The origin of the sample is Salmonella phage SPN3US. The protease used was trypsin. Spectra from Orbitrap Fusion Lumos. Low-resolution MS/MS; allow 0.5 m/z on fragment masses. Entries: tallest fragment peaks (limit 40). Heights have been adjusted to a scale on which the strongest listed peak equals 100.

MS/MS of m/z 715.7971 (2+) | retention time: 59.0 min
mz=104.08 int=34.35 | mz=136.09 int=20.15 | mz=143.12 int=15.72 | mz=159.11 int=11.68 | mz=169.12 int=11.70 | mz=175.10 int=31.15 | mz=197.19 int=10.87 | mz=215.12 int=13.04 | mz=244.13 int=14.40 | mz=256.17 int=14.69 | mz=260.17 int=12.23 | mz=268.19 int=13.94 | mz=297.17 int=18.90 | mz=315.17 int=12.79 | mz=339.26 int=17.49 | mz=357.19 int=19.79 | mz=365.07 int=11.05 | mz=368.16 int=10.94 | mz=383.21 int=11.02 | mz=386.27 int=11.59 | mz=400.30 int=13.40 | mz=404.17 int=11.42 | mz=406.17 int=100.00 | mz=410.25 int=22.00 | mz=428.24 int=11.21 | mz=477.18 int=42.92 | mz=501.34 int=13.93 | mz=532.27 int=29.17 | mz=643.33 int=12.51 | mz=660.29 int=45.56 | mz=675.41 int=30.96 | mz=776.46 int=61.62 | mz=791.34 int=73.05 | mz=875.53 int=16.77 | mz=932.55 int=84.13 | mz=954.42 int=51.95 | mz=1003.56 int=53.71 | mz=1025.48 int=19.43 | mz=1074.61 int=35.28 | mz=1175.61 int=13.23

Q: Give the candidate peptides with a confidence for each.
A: [Gln->pyro-Glu]-QYMAYMQQNDR
Conf.: near certain, 99%
Lower-ranked matches: none close

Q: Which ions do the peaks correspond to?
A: y(1) 175.10, y(3) 404.17, y(4) 532.27, y(5) 660.29, y(6) 791.34, y(7) 954.42, y(8) 1025.48, b(3) 406.17, b(4) 477.18, y(3)-H2O 386.27, y(5)-NH3 643.33, M immonium 104.08, Y immonium 136.09

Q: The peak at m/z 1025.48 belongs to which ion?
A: m/z 1025.48 is assigned as y(8), that is, the last 8 residues (AYMQQNDR), charge 1+.

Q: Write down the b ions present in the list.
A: b3 and b4.